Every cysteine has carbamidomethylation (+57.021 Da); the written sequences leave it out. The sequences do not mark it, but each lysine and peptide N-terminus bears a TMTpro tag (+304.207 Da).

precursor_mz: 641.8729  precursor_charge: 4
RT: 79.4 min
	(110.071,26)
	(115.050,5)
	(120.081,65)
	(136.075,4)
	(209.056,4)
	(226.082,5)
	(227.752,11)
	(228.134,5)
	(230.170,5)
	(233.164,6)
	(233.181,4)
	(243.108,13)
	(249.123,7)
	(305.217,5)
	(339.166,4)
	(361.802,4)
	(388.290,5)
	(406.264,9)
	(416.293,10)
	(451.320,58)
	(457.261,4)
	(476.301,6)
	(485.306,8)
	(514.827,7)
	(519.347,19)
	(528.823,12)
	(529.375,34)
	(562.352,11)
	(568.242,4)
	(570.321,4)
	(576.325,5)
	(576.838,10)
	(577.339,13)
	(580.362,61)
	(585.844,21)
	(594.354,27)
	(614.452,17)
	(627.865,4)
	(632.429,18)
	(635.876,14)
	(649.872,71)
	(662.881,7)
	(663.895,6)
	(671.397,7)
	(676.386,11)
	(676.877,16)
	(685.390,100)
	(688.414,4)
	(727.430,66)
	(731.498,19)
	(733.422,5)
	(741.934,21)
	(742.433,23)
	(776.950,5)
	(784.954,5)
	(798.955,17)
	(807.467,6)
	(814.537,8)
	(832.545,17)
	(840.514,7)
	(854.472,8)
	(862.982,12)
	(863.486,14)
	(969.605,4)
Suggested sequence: TLIVTHSNQALNQLFEK
ID confidence: 99%
PTMs: only the fixed ones | Molecular formula: C103[13C]14H192N26[15N]4O33 | Monoisotopic mass: 2563.4619 Da | Error: +0.2 ppm | Matched intensity: 77% | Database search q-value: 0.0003 | Protein match: RNA helicase aquarius (AQR, O60306) | Organism: Homo sapiens
Fragment annotation:
	(110.071,26) [imm(H)]
	(115.050,5) [?]
	(120.081,65) [imm(F)]
	(136.075,4) [?]
	(209.056,4) [?]
	(226.082,5) [?]
	(227.752,11) [?]
	(228.134,5) [internal LN]
	(230.170,5) [?]
	(233.164,6) [?]
	(233.181,4) [?]
	(243.108,13) [internal NQ]
	(249.123,7) [?]
	(305.217,5) [tag ion]
	(339.166,4) [?]
	(361.802,4) [?]
	(388.290,5) [?]
	(406.264,9) [b1]
	(416.293,10) [?]
	(451.320,58) [y1]
	(457.261,4) [?]
	(476.301,6) [b6-H2O²⁺]
	(485.306,8) [b6²⁺]
	(514.827,7) [?]
	(519.347,19) [b2]
	(528.823,12) [b7²⁺]
	(529.375,34) [?]
	(562.352,11) [y2-H2O]
	(568.242,4) [?]
	(570.321,4) [?]
	(576.325,5) [?]
	(576.838,10) [b8-H2O²⁺]
	(577.339,13) [b8-H2O²⁺+i]
	(580.362,61) [y2]
	(585.844,21) [b8²⁺]
	(594.354,27) [?]
	(614.452,17) [?]
	(627.865,4) [?]
	(632.429,18) [b3]
	(635.876,14) [?]
	(649.872,71) [b9²⁺]
	(662.881,7) [?]
	(663.895,6) [?]
	(671.397,7) [?]
	(676.386,11) [b10-H2O²⁺]
	(676.877,16) [b10-NH3²⁺]
	(685.390,100) [b10²⁺]
	(688.414,4) [?]
	(727.430,66) [y3]
	(731.498,19) [b4]
	(733.422,5) [b11-NH3²⁺]
	(741.934,21) [b11²⁺]
	(742.433,23) [b11²⁺+i]
	(776.950,5) [?]
	(784.954,5) [?]
	(798.955,17) [b12²⁺]
	(807.467,6) [?]
	(814.537,8) [b5-H2O]
	(832.545,17) [b5]
	(840.514,7) [y4]
	(854.472,8) [b13-NH3²⁺]
	(862.982,12) [b13²⁺]
	(863.486,14) [b13²⁺+i]
	(969.605,4) [b6]

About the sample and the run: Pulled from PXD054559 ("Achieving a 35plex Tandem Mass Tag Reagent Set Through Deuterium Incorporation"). Material from Homo sapiens was analysed. The peptides come from proteins digested with trypsin. Fragmentation type: HCD.